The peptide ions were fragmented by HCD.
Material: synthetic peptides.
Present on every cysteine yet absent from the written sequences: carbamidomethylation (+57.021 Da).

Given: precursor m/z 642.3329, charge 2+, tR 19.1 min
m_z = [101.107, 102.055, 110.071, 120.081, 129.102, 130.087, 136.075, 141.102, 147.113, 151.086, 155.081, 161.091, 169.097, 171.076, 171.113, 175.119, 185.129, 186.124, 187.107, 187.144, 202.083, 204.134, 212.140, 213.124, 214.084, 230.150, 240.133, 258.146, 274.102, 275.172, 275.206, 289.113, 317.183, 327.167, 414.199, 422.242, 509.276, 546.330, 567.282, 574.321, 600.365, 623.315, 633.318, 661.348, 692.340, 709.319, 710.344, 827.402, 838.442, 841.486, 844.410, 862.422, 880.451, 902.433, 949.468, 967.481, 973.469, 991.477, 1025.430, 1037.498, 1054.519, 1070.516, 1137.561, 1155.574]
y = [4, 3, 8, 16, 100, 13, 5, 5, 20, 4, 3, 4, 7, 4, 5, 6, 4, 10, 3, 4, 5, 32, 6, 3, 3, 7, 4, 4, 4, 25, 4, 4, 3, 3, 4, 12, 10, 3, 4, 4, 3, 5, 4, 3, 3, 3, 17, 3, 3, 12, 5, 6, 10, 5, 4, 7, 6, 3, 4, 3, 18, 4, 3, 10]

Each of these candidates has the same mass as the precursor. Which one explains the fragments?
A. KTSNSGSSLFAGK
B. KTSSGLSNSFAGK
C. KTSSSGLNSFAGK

Best fit: B
Matched b and y ions by option: 11 for A, 17 for B and 15 for C.

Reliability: high
Ion assignments: 101.107 -> a(1); 120.081 -> immonium F; 129.102 -> y(1)-H2O; 130.087 -> y(1)-NH3; 147.113 -> y(1); 171.113 -> int GL; 186.124 -> y(2)-H2O; 187.107 -> y(2)-NH3; 202.083 -> int SN; 204.134 -> y(2); 212.140 -> b(2)-H2O; 213.124 -> b(2)-NH3; 230.150 -> b(2); 258.146 -> y(3)-NH3; 275.172 -> y(3); 289.113 -> int SNS; 317.183 -> b(3); 422.242 -> y(4); 509.276 -> y(5); 574.321 -> b(6); 623.315 -> y(6); 633.318 -> precursor-H2O++; 661.348 -> b(7); 692.340 -> y(7)-H2O; 710.344 -> y(7); 844.410 -> b(9)-H2O; 862.422 -> b(9); 880.451 -> y(9); 949.468 -> y(10)-H2O; 967.481 -> y(10); 991.477 -> b(10)-H2O; 1037.498 -> y(11)-NH3; 1054.519 -> y(11); 1137.561 -> b(12); 1155.574 -> y(12)